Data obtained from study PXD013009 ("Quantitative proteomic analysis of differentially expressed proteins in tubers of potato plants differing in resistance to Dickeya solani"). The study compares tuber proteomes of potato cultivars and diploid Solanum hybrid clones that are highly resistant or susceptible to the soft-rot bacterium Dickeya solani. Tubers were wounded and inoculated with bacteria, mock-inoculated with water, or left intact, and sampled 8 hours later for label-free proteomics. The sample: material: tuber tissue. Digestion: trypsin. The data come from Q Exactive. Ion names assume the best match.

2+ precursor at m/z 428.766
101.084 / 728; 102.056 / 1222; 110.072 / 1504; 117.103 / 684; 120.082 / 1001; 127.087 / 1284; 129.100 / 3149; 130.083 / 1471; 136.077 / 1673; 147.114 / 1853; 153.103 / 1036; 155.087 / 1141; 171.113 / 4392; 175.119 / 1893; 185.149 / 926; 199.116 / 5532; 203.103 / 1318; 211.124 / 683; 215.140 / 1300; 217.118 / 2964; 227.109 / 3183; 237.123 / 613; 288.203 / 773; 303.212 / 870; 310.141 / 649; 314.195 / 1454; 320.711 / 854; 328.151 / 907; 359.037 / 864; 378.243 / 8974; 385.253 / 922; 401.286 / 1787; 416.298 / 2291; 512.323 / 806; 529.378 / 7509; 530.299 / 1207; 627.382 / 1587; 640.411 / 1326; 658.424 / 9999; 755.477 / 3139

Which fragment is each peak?
147.114 y1
303.212 y2
416.298 y3
529.378 y4
658.424 y5
755.477 y6
378.243 y6++
328.151 b3
640.411 y5-H2O
320.711 y5-H2O++
310.141 b3-H2O
171.113 a2
512.323 int(ELLR)
102.056 imm(E)

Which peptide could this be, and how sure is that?
TPELLRK
ID confidence: confident
Next best: none in contention

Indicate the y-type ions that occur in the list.
y1, y2, y3, y4, y5 and y6.